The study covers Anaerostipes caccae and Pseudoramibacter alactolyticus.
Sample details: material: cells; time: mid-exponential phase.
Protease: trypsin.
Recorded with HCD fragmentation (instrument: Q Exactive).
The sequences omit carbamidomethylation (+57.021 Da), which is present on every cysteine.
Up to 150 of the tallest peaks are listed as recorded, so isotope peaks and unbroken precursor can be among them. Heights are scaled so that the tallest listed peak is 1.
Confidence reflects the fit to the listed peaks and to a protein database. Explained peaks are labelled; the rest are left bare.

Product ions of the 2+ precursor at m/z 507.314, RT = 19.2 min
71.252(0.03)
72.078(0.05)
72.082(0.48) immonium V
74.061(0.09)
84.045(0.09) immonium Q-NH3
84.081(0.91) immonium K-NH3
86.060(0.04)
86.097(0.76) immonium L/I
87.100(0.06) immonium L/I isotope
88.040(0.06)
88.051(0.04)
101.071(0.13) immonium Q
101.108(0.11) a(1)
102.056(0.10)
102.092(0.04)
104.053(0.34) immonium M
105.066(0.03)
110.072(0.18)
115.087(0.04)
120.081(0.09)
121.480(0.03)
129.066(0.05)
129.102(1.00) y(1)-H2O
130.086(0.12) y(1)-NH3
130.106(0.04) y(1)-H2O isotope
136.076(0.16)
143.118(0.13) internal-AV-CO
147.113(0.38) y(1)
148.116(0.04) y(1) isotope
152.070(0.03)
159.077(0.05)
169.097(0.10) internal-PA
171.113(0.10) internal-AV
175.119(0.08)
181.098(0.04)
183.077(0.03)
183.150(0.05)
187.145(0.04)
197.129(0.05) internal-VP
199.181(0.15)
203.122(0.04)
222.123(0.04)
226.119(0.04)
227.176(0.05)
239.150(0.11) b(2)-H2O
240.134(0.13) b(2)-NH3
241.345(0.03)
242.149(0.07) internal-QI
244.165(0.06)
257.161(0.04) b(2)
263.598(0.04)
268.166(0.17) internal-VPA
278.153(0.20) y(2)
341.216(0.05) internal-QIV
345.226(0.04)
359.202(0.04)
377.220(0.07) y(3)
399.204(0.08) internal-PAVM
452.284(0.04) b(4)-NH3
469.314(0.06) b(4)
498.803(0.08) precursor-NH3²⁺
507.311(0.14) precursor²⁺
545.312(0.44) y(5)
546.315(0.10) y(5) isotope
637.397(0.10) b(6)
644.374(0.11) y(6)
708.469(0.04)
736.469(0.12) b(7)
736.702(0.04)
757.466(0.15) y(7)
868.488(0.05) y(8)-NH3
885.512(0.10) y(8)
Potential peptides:
  KQIVPAVMK - firm, 99%
Modifications: none | Elemental formula: C46H84N12O11S | Species: Anaerostipes caccae | Order taken from the database: P5-A6